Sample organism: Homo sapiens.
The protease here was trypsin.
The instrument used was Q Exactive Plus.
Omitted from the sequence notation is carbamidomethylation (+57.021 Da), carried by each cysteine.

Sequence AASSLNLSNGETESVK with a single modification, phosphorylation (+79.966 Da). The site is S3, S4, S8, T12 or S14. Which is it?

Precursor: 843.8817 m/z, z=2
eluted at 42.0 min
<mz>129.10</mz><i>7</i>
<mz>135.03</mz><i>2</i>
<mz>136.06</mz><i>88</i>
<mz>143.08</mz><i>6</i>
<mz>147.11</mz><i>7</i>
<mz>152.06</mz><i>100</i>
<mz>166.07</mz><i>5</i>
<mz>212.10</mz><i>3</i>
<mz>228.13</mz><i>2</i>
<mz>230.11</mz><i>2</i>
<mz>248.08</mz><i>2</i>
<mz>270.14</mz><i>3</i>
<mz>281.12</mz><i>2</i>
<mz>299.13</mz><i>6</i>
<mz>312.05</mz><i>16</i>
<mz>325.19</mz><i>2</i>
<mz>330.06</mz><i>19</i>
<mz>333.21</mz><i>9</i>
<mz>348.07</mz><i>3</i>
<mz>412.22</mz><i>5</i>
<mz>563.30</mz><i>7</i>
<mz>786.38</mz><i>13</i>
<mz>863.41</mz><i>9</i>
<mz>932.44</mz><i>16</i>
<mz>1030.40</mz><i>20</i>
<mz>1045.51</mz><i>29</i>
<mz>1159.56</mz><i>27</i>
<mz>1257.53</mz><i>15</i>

AASSLNLS(ph)NGETESVK, with S8 as the site. y9 at 1030.40 and y11 at 1257.53 will fit S8 but will not fit S4. The assignment to S8 agrees with y5 at 563.30 and y8 at 863.41, while the assignment to T12 does not. b3 at 230.11, y9 at 1030.40 and y11 at 1257.53 can be explained by S8 but not by S3.

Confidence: secure, 99%
Assignments: 1045.51 is y10-H3PO4; 1159.56 is y11-H3PO4; 1030.40 is y9; 932.44 is y9-H3PO4; 1257.53 is y11; 863.41 is y8; 333.21 is y3; 563.30 is y5; 147.11 is y1; 129.10 is y1-H2O; 299.13 is b4-H2O; 143.08 is b2; 412.22 is b5-H2O; 212.10 is b3-H2O; 230.11 is b3